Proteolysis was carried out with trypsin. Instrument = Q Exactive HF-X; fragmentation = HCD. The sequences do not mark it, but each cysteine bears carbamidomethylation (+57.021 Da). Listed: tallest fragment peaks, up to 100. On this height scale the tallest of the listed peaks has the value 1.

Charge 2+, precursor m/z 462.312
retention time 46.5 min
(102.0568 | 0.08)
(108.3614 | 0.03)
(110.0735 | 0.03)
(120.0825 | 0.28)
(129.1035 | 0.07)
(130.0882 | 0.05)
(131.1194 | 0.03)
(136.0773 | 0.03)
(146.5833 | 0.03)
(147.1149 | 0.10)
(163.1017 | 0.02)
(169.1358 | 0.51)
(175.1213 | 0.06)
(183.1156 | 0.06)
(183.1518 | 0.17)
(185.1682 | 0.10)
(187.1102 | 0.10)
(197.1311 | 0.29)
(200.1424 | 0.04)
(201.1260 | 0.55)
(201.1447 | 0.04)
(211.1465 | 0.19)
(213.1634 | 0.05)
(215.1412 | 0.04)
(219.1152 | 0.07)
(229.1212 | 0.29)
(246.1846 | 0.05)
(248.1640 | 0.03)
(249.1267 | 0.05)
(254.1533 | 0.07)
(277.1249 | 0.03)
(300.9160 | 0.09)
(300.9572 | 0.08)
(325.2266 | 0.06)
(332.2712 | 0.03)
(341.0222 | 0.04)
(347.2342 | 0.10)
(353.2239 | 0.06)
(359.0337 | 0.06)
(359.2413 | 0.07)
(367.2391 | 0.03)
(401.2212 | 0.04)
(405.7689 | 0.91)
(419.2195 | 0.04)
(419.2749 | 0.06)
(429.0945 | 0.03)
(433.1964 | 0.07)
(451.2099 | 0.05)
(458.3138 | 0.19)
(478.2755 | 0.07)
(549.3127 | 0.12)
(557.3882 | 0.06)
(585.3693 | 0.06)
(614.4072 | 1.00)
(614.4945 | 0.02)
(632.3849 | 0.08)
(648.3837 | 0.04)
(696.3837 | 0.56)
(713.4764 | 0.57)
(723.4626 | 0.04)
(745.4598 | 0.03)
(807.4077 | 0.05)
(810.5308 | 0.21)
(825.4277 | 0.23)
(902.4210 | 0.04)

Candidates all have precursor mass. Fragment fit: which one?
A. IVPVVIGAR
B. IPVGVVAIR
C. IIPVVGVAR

Candidate B. Series b and y, matched ions: 5 for A, 9 for B and 3 for C.

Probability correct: 99%
Assignments: 175.1213 y1, 183.1518 a2, 211.1465 b2, 254.1533 int. PVG, 353.2239 int. PVGV, 359.2413 y3, 367.2391 b4, 405.7689 y8^2+, 458.3138 y4, 557.3882 y5, 614.4072 y6, 713.4764 y7, 810.5308 y8
Another precursor seems to contribute: VEFAMTVK [z=2] - 147.1149 y1, 229.1212 b2, 246.1846 y2, 347.2342 y3, 478.2755 y4, 549.3127 y5, 696.3837 y6, 825.4277 y7